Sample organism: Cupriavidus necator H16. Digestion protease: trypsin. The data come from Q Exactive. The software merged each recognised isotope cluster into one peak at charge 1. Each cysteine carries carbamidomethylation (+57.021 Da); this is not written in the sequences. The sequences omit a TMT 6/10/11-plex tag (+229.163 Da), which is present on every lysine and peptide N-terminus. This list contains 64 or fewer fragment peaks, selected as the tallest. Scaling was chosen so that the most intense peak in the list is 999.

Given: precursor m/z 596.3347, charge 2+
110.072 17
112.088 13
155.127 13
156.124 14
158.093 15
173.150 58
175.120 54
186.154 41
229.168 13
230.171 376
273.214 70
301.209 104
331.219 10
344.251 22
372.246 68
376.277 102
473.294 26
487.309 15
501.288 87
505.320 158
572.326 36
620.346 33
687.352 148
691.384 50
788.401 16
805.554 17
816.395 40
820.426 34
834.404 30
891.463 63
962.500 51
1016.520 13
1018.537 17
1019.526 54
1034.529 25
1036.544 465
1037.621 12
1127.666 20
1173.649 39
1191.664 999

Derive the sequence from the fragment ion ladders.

The precursor at m/z 596.3347 with charge 2+ has a neutral mass of 1190.655 Da.

y ions read from the C-terminal end; the starting point is water plus a proton (19.018):
y1 376.277: +357.259 = K(+229.16)
y2 505.320: +129.043 = E
y3 620.346: +115.026 = D
y4 691.384: +71.038 = A
y5 820.426: +129.042 = E
y6 891.463: +71.037 = A
From the final y ion to the whole peptide (MH+): 300.20 = A with the terminal +229.16

The b ions, taken from the N-terminus, build up from a proton (1.007):
b1 301.209: +300.202 = A with the terminal +229.16
b2 372.246: +71.037 = A
b3 501.288: +129.042 = E
b4 572.326: +71.038 = A
b5 687.352: +115.026 = D
b6 816.395: +129.043 = E
MH+ less water exceeds the last b ion by 357.26, corresponding to K(+229.16)

AAEADEK matches; calculated mass 1190.655 Da.

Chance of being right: 0.99
Matched peaks: 230.171 tag ion | 273.214 a1 | 301.209 b1 | 344.251 a2 | 372.246 b2 | 376.277 y1 | 473.294 a3 | 487.309 y2-H2O | 501.288 b3 | 505.320 y2 | 572.326 b4 | 620.346 y3 | 687.352 b5 | 691.384 y4 | 788.401 a6 | 816.395 b6 | 820.426 y5 | 891.463 y6 | 1191.664 prec